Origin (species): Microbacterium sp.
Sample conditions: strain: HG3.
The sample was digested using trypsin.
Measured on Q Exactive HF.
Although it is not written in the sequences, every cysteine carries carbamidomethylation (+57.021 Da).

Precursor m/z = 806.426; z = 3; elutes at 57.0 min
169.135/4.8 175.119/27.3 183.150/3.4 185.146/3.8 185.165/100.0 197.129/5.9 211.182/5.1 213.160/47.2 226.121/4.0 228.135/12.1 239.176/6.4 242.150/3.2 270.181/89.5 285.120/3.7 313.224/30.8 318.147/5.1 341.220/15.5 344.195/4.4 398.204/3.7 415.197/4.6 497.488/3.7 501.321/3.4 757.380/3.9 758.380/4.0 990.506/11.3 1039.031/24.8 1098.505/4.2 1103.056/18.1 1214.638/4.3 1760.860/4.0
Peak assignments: 175.119 is y1 +R; 501.321 is y4 +AVR; 990.506 is y18(2+); 1039.031 is y19(2+) +P; 1103.056 is y21(2+) +GA; 213.160 is b2 +LV; 270.181 is b3 +G; 341.220 is b4 +A; 185.165 is a2; 313.224 is a4; 226.121 is GAP internal; 228.135 is VGA internal; 242.150 is QL internal; 318.147 is PGY internal; 415.197 is PPGY internal
Proposed peptide: LVGAPPGYVGYEQGGQLTEAVRR (90%)
Modified residues: none
Chemical formula: C107H169N31O33
Share of listed intensity explained: 86%
Observed mass: 2416.256 Da